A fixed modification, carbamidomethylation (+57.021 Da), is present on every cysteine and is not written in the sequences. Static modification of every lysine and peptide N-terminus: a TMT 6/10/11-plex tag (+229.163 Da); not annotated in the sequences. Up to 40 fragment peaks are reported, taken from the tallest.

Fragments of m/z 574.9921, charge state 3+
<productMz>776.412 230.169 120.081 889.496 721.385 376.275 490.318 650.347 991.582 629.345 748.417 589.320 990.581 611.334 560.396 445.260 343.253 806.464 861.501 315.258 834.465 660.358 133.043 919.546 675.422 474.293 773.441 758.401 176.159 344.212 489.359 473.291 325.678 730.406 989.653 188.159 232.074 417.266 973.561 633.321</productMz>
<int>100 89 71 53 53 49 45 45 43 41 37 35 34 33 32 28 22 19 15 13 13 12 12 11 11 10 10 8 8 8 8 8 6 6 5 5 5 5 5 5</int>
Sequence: NTPSFLIACNK (almost certain, 99%)
Modified residues: only the fixed ones
Molecular formula: C71[13C]8H129N17[15N]2O21S
Calculated mass: 1721.9540 Da
Precursor error: +0.3 ppm
Intensity explained: 72%
Bond coverage: 9 of 10
Organism: Homo sapiens
Neutral mass: 1721.954 Da
Matched peaks: b5 = 776.412; cleaved tag = 230.169; Imm-F = 120.081; b6 = 889.496; y4 = 721.385; y1 = 376.275; y2 = 490.318; y3 = 650.347; b4 = 629.345; a5 = 748.417; b4-H2O = 611.334; b2 = 445.260; a6 = 861.501; y5 = 834.465; Imm-C(cam) = 133.043; b5-H2O = 758.401; b1 = 344.212; y2-NH3 = 473.291; y3^2 = 325.678; int(AC) = 232.074; a2 = 417.266; y3-NH3 = 633.321

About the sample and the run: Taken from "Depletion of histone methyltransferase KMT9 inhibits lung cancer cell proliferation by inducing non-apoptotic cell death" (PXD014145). Taxonomy: Homo sapiens. The study asks what the histone methyltransferase KMT9 does in lung cancer cells. A549 lung adenocarcinoma cells were transfected with control siRNA or siRNA against KMT9alpha (4 replicates each), and proteomes were compared by TMT multiplexing alongside RNA-Seq and functional assays. Sample details: strain: A549; material: cells; time: 3 days after transfection; medium: DMEM with 10% fetal calf serum; mixed conditions: siControl and siKMT9alpha knock-down, 4 replicates each. Enzyme: trypsin. Run on Q Exactive, fragmented with HCD.